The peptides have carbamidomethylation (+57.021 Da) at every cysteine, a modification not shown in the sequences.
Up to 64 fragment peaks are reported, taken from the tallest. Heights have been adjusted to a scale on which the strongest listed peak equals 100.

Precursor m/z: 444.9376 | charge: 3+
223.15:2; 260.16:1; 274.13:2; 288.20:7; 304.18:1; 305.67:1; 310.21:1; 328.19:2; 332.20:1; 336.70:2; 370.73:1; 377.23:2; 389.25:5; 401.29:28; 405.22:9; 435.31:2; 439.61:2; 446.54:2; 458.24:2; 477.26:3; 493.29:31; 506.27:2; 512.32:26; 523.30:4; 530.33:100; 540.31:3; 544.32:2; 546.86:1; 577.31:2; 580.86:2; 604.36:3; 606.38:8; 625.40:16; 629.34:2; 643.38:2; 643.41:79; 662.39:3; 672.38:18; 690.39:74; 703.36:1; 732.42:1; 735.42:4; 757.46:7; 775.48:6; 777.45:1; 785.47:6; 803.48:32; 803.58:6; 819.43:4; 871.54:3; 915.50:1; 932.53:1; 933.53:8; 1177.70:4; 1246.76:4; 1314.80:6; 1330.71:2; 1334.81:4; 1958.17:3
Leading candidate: GPHLAK[+86.0368]LELIR
Assignment confidence: 0.90
PTMs: hydroxyisobutyrylation on K6
Theoretical neutral mass: 1331.7925 Da
Mass error: -1.2 ppm
Explained intensity: 74%
Bonds covered: 5 of 10
Protein's organism: Mus musculus
Precursor neutral mass: 1331.791 Da
Residues whose order the peaks leave open: G1-L4, A5-K6, I10-R11
Explained peaks:
223.15:2 [?]; 260.16:1 [?]; 274.13:2 [b_3-H2O]; 288.20:7 [y_2]; 304.18:1 [?]; 305.67:1 [?]; 310.21:1 [?]; 328.19:2 [?]; 332.20:1 [?]; 336.70:2 [b_6-H2O^2]; 370.73:1 [?]; 377.23:2 [a_4]; 389.25:5 [?]; 401.29:28 [y_3]; 405.22:9 [b_4]; 435.31:2 [?]; 439.61:2 [?]; 446.54:2 [?]; 458.24:2 [?]; 477.26:3 [?]; 493.29:31 [?]; 506.27:2 [?]; 512.32:26 [y_4-H2O]; 523.30:4 [b_9^2]; 530.33:100 [y_4]; 540.31:3 [?]; 544.32:2 [?]; 546.86:1 [?]; 577.31:2 [?]; 580.86:2 [y_9-H2O^2]; 604.36:3 [?]; 606.38:8 [?]; 625.40:16 [y_5-H2O]; 629.34:2 [?]; 643.38:2 [?]; 643.41:79 [y_5]; 662.39:3 [a_6]; 672.38:18 [b_6-H2O]; 690.39:74 [b_6]; 703.36:1 [?]; 732.42:1 [?]; 735.42:4 [?]; 757.46:7 [?]; 775.48:6 [a_7]; 777.45:1 [?]; 785.47:6 [b_7-H2O]; 803.48:32 [b_7]; 803.58:6 [?]; 819.43:4 [?]; 871.54:3 [?]; 915.50:1 [?]; 932.53:1 [?]; 933.53:8 [?]; 1177.70:4 [?]; 1246.76:4 [?]; 1314.80:6 [?]; 1330.71:2 [?]; 1334.81:4 [?]; 1958.17:3 [?]

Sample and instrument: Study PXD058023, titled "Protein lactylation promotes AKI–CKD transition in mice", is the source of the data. Sampled organism(s): Mus musculus. Sample conditions: material: kidney. Digestion protease: trypsin. MS used: timsTOF Pro. Charge deconvolution was applied to those fragments whose charge was readable.